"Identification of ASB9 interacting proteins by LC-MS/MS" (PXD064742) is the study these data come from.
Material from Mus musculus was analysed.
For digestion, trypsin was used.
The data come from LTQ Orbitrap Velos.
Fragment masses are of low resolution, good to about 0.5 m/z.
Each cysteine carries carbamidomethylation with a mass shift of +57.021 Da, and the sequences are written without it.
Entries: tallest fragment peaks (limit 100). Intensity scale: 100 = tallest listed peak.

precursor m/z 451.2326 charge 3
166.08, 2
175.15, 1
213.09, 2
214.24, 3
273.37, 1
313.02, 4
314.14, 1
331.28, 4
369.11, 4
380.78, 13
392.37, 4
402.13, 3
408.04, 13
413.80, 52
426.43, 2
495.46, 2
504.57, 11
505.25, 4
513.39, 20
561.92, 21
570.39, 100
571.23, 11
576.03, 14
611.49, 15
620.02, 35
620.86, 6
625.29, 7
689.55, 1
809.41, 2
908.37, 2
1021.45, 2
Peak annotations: y1 +R at 175.15 | y2 +R at 331.28 | y2++ at 166.08 | y6++ at 392.37 | y8++ +QN at 513.39 | y9++ +N at 570.39 | y9+++ at 380.78 | y10++ +V at 620.02 | y10+++ at 413.80 | b2 +[+42.0106]-AV at 213.09 | b9 at 1021.45 | y10-NH3+++ or y10-H2O+++ at 408.04 | y8-H2O++ or y8-NH3++ at 504.57
Plausible peptides:
1. [+42.0106]-AVNQNHTVDRR 0.99
Error: +0.5 ppm; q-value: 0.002; From protein: Postacrosomal sheath WW domain-binding protein (Wbp2nl, Q9D529); Protein positions: 2-12; Protein's organism: Mus musculus; Order not shown by the fragments: Q4-N5, H6-D9